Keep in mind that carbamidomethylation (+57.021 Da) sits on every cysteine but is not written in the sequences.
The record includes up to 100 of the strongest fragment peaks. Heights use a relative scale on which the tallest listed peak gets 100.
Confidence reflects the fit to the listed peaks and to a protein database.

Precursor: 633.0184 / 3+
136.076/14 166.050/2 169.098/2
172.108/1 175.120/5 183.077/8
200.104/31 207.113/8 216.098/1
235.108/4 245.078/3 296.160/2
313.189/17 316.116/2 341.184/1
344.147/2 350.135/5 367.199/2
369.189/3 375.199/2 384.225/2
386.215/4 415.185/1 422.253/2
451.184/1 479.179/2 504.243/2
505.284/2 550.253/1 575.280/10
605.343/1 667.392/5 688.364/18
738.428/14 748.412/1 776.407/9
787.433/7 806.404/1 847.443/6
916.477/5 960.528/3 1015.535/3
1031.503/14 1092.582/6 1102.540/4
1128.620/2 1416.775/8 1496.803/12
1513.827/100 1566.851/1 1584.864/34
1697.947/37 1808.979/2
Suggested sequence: AQLAPPARPAADAPALPGGR, probability 90%
Mods: none | Molecular formula: C83H137N27O24 | Error: +0.2 ppm | Share of listed intensity explained: 68% | Backbone bonds with an ion: 9 of 19 | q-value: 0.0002 | Protein match: Lipid kinase BmrU (bmrU, A0ABY3YV39) | Location: 200-219 | Taxon: Streptomyces rimosus | Observed mass: 1896.033 Da | Residues whose order the peaks leave open: A1-Q2, P6-R8, P9-D12, P14-L16, P17-G19
Matched peaks:
internal AP: 169.098
a2: 172.108
y1: 175.120
b2-17: 183.077
b2: 200.104
b3-17: 296.160
b3: 313.189
b4-17: 367.199
y4-17: 369.189
b4: 384.225
y4: 386.215
internal PPAR: 422.253
y7: 667.392
y8: 738.428
y16-18^2+: 748.412
y12: 1092.582
y15: 1416.775
y16-17: 1496.803
y16: 1513.827
y17-18: 1566.851
y17: 1584.864
y18: 1697.947
y19-17: 1808.979

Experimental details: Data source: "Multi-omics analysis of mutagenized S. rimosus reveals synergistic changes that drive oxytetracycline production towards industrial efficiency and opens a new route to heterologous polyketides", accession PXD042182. The sample analysed here came from Streptomyces rimosus subsp. rimosus. Digestion protease: trypsin. Recorded on Q Exactive HF. Fragments with a clear isotope pattern were recalculated as singly charged ions.